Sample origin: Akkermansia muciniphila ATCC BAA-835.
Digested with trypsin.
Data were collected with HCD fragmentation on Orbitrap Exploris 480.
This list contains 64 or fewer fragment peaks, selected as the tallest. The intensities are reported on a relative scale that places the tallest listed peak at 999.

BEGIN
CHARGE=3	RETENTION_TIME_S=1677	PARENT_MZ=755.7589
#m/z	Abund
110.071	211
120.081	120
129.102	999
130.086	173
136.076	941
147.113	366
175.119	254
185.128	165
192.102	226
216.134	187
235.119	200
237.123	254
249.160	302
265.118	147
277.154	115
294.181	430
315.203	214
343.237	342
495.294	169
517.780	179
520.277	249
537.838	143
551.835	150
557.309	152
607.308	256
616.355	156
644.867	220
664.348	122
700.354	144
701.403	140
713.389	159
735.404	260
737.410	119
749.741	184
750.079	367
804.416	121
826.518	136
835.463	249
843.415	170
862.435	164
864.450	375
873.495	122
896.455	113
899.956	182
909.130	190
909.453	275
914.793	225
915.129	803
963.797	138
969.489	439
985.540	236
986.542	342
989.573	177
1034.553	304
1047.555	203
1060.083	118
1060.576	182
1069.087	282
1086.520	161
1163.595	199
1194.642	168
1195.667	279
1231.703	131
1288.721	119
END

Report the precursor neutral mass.
2264.255 Da, obtained as 3 × (m/z − 1.00728).

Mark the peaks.
y1: 147.11
y2: 294.18
y4: 520.28
y5: 607.31
y6: 735.40
y7: 864.45
y9: 1034.55
y9²⁺: 517.78
y10: 1163.60
y18²⁺: 1069.09
b2: 216.13
b7: 826.52
b8: 989.57
b8²⁺: 495.29
b9²⁺: 551.84
b10: 1231.70
b10²⁺: 616.36
b11: 1288.72
b11²⁺: 644.87
b12²⁺: 701.40
b15²⁺: 873.50
b17²⁺: 986.54
b18²⁺: 1060.08
y1-H2O: 129.10
y1-NH3: 130.09
y2-NH3: 277.15
y18-NH3²⁺: 1060.58
precursor-NH3³⁺: 750.08
imm(F): 120.08
imm(Y): 136.08

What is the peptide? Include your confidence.
KSIERLVYLEGIEKSPEFK 99%

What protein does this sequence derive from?
Small ribosomal subunit protein uS2 (rpsB, B2UPX6), residues 109 to 127.

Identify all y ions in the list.
y1, y2, y4, y5, y6, y7, y9, y10 and y18.